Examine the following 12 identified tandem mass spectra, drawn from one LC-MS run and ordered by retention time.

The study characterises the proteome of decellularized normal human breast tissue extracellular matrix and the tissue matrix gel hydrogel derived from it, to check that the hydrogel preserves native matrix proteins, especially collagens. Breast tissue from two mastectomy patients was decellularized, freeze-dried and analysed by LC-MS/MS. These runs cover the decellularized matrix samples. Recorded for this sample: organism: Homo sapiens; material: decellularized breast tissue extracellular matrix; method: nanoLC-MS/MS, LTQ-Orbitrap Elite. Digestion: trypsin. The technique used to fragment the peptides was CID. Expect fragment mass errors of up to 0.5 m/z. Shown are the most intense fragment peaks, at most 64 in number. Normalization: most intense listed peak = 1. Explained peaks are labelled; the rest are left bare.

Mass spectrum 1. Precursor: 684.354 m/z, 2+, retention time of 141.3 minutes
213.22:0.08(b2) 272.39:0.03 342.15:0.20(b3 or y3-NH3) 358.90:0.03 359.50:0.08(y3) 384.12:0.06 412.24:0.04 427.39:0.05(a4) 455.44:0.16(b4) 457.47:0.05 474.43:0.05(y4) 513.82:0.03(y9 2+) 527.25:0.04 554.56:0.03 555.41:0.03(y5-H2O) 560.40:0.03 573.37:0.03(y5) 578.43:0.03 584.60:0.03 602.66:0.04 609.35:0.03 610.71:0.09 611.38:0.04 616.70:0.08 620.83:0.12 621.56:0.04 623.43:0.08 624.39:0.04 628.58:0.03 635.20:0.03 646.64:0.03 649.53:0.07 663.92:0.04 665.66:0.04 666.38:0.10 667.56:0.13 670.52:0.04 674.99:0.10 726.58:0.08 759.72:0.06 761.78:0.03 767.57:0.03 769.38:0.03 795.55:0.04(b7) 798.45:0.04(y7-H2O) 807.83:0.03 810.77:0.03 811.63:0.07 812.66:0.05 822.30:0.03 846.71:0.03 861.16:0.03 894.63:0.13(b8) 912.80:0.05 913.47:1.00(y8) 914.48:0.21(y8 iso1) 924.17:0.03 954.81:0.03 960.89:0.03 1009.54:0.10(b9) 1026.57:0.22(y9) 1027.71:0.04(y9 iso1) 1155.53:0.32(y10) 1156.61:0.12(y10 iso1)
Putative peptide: VIELPQDVDPDK, probability 99%
Monoisotopic mass: 1366.6980 Da

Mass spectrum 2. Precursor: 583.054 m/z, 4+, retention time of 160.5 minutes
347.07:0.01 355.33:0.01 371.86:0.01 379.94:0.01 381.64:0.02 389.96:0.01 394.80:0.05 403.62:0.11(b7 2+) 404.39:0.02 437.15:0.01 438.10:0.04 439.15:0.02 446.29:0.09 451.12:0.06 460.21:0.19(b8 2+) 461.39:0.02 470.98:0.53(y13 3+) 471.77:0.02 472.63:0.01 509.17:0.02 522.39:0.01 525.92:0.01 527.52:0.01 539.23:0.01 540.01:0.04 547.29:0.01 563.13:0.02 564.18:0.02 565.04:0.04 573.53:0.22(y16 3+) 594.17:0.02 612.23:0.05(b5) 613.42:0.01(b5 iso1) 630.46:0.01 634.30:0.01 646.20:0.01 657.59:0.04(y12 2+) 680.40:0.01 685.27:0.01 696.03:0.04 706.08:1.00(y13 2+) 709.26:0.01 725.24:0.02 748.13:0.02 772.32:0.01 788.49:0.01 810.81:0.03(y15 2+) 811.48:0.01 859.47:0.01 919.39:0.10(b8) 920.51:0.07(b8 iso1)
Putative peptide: MEHTLPPLPYAQDALAPHISK, probability 90%
Monoisotopic mass: 2328.1936 Da

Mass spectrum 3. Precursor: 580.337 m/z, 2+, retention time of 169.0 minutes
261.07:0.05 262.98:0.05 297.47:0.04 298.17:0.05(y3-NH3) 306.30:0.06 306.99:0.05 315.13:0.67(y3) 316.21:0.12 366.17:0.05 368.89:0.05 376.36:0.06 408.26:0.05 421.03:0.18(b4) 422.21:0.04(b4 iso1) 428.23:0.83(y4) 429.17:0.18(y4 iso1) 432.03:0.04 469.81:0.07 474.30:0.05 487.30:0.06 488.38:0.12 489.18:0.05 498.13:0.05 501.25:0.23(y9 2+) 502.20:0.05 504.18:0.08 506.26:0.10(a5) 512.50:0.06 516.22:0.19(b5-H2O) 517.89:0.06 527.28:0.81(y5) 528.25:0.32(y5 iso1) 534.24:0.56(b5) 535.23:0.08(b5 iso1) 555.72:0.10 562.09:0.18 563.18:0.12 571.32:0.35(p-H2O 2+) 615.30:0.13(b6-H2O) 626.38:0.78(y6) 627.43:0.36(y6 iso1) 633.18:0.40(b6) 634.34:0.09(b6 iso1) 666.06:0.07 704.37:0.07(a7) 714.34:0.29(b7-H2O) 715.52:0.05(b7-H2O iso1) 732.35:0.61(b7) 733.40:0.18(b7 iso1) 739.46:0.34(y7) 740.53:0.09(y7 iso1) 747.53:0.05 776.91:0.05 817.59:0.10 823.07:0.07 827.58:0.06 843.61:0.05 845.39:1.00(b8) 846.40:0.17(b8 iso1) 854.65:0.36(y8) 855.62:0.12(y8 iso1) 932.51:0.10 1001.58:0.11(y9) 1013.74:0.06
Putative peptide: TGFDLVVIPAK, probability 99%
Monoisotopic mass: 1158.6649 Da

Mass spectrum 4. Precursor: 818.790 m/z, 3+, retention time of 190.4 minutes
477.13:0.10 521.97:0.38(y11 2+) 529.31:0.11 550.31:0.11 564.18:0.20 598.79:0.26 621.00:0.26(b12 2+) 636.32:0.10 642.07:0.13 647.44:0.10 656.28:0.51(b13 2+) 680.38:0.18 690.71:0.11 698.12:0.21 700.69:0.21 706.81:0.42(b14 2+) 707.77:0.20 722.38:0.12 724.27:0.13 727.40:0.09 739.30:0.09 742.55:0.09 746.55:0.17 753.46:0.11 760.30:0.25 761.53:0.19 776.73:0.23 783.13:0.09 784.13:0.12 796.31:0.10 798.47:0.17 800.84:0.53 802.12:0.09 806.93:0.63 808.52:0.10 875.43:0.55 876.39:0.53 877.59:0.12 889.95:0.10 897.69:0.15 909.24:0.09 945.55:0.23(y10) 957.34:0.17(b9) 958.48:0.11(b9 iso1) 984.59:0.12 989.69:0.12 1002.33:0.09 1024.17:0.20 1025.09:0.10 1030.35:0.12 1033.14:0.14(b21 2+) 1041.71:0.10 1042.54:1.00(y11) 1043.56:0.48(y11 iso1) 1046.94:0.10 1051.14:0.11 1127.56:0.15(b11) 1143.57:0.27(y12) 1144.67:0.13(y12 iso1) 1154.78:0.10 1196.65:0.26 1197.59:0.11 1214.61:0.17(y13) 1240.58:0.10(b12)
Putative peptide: FIGDKPDAIVAIATPSAQAVVAATK, probability 90%
Monoisotopic mass: 2453.3530 Da

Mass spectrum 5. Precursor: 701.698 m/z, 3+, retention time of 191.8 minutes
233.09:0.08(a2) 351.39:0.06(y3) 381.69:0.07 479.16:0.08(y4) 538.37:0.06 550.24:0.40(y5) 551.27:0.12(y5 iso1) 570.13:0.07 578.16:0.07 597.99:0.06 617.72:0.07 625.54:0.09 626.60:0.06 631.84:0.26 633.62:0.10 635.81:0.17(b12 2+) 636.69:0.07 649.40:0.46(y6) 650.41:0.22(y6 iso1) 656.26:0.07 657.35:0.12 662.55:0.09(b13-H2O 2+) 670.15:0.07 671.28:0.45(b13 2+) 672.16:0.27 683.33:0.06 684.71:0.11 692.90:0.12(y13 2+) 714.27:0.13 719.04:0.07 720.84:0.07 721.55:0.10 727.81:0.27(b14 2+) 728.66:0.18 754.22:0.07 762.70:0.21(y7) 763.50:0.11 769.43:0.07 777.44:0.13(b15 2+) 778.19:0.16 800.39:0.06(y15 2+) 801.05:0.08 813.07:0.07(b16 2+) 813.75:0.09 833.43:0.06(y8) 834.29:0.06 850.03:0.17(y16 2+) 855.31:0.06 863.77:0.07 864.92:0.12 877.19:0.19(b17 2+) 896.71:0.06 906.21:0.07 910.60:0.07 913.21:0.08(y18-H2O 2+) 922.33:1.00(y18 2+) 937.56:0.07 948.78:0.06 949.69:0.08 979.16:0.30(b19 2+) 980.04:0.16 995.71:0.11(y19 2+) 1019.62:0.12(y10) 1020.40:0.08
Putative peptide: LFGSVTNHDIADALVAQGFK, probability 99%
Monoisotopic mass: 2102.0797 Da

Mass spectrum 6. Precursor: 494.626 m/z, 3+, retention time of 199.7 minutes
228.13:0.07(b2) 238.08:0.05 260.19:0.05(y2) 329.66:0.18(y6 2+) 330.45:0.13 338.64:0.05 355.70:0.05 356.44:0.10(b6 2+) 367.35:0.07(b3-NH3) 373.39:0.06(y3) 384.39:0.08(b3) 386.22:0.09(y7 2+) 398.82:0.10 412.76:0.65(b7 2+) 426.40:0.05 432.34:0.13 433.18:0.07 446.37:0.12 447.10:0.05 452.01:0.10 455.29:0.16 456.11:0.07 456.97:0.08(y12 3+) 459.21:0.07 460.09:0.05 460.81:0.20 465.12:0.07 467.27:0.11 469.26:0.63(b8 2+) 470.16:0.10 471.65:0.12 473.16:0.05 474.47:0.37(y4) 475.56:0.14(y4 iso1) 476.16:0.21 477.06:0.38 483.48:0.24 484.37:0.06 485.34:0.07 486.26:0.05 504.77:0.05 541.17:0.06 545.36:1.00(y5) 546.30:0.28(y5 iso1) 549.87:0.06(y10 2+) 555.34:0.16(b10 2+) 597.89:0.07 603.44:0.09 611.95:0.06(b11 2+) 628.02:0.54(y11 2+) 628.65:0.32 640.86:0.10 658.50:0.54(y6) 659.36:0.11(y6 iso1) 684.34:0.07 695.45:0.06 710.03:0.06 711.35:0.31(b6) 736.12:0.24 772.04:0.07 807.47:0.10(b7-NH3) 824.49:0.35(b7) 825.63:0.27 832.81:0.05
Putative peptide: NLRPDDLLATILK, probability 99%
Monoisotopic mass: 1480.8613 Da

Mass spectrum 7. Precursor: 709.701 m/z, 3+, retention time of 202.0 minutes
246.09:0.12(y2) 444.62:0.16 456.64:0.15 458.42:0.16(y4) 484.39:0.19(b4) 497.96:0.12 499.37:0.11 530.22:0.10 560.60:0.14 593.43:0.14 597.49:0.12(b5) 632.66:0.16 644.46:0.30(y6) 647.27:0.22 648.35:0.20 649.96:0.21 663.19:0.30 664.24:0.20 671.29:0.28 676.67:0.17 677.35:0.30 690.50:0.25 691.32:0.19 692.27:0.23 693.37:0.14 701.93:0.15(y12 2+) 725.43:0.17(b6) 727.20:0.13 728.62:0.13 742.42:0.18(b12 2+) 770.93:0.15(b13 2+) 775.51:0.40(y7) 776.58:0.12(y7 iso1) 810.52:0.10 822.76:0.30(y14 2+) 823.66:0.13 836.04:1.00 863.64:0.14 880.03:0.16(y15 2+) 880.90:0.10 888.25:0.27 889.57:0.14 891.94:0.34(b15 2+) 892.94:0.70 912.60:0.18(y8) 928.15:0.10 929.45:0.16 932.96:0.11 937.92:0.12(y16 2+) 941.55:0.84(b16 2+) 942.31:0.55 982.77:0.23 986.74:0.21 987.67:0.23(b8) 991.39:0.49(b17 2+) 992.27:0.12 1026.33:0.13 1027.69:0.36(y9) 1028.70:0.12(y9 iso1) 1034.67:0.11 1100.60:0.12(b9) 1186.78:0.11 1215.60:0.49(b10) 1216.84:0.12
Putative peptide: RPDDLQYVLDHMGELVVK, probability 99%
Monoisotopic mass: 2126.0830 Da

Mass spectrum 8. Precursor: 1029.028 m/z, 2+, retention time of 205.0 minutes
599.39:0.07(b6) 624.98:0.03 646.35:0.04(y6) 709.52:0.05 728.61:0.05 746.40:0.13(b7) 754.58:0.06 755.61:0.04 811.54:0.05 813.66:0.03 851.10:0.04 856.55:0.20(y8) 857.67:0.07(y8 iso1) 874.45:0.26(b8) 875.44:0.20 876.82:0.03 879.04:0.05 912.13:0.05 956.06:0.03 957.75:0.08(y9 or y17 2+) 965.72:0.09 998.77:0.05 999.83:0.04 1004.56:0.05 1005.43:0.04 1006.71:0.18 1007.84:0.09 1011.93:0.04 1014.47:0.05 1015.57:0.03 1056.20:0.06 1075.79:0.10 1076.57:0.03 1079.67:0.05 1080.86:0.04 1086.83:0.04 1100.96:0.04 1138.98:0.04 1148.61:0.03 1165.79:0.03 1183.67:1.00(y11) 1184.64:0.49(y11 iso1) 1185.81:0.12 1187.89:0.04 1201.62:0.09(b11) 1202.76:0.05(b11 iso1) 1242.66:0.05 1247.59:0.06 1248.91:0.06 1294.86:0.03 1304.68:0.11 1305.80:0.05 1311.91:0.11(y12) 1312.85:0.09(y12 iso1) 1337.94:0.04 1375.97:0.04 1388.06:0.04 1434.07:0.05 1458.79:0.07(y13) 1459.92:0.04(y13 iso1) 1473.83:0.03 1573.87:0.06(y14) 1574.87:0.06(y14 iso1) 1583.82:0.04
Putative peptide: AADLLDFQPETPITEAGLR, probability 90%
Monoisotopic mass: 2056.0477 Da

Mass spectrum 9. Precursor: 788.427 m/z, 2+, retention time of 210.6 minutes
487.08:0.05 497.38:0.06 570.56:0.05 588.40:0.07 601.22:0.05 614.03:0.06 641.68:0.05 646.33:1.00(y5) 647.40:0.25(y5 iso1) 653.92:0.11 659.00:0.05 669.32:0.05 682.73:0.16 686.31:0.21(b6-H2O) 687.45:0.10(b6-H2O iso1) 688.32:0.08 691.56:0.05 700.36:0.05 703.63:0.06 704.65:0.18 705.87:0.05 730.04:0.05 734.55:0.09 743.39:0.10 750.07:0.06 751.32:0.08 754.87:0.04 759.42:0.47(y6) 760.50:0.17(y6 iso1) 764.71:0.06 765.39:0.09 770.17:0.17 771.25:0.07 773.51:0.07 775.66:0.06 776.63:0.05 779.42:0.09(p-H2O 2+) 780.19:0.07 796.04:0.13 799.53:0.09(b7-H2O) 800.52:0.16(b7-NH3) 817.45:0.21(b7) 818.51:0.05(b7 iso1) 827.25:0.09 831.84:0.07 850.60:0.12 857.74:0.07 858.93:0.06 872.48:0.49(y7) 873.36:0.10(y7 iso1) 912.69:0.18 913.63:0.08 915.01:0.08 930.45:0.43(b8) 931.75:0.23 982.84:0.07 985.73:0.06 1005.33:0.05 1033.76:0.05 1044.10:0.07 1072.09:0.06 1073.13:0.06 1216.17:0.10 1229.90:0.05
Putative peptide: NFVETLIIPSTWR, probability 90%
Monoisotopic mass: 1574.8457 Da

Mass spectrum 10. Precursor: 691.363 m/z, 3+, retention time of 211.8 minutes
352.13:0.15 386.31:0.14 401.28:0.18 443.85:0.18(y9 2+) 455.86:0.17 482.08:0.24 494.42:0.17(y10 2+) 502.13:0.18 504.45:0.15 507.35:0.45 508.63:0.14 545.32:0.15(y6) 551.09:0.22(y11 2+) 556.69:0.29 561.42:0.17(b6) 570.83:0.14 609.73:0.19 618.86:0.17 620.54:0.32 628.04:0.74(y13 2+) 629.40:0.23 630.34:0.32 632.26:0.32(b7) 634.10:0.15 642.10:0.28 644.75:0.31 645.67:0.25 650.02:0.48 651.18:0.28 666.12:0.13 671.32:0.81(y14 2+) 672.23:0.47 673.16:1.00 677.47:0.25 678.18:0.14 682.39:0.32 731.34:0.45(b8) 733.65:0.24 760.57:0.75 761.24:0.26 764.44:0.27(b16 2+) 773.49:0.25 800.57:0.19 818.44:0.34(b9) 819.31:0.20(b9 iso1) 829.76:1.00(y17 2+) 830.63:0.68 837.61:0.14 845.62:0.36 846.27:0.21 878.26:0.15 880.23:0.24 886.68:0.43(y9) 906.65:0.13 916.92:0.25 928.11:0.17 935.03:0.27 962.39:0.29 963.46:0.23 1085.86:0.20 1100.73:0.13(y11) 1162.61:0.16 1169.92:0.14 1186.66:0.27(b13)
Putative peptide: DAGAVFAVSPGITPMLAAAQGK, probability 90%
Monoisotopic mass: 2071.0772 Da

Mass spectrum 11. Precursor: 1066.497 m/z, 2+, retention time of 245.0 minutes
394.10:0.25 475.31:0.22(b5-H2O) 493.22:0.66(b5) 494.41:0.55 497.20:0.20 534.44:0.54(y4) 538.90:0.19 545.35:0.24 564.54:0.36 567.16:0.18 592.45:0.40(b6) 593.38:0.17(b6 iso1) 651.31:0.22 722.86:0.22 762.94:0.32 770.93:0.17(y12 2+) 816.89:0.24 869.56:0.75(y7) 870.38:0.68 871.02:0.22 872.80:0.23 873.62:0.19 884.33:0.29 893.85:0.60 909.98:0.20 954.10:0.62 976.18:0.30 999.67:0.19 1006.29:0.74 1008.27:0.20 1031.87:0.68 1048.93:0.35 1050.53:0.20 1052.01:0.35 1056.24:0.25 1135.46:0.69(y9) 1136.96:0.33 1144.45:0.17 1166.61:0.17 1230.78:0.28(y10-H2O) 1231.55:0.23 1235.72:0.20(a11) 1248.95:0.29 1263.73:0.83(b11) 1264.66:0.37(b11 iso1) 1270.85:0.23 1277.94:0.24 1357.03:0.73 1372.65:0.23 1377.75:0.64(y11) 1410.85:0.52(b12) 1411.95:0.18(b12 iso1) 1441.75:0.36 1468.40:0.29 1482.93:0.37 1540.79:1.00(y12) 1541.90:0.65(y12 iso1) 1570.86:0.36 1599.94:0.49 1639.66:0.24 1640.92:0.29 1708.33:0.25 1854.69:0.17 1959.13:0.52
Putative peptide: [Gln->pyro-Glu]-QAPNVVYELEHFGMPFDR, probability 99%
Monoisotopic mass: 2130.9833 Da

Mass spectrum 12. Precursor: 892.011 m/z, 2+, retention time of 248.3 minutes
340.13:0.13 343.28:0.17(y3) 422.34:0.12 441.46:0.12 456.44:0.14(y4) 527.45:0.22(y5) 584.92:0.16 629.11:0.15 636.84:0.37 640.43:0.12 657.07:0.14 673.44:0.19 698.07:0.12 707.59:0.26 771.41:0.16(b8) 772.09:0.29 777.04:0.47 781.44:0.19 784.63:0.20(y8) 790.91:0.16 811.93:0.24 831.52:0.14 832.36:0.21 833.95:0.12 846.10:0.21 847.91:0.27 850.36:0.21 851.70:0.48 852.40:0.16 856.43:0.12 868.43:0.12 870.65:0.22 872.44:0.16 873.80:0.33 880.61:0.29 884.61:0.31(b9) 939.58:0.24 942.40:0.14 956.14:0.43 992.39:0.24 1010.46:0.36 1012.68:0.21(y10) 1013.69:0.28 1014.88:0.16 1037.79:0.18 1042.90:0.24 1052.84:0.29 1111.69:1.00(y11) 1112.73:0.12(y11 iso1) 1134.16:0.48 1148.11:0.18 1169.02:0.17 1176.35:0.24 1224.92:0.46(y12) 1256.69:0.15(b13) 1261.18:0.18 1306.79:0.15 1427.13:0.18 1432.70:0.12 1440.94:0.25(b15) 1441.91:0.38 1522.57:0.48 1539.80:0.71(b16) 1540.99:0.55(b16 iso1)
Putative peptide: SGSVDLIVIDSVAALVPK, probability 99%
Monoisotopic mass: 1782.0139 Da